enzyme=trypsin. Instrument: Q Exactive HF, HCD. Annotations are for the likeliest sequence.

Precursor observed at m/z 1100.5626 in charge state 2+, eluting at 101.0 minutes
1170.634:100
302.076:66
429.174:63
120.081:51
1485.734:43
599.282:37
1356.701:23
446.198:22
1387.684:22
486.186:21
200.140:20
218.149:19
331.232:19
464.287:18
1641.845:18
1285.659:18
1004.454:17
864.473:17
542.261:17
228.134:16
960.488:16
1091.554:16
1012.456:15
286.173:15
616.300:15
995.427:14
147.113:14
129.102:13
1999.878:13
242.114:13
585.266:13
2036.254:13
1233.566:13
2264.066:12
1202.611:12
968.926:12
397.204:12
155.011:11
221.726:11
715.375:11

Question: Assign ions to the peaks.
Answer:
  129.102 y1-H2O
  147.113 y1
  200.140 a2
  218.149 y2
  228.134 b2
  331.232 y3
  397.204 internal-ADPL
  429.174 b3-NH3
  446.198 b3
  542.261 b4-NH3
  599.282 b5-NH3
  616.300 b5
  715.375 b6
  960.488 y9
  1012.456 b9-H2O
  1091.554 precursor-H2O(2+)
  1170.634 y11
  1285.659 y12
  1356.701 y13
  1485.734 y14
  1641.845 y16

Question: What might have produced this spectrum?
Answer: QVW(diox)LGVEADPLAQSDDLLAK [90%]

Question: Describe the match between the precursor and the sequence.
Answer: Expected m/z 1100.5602; deviation +2.1 ppm.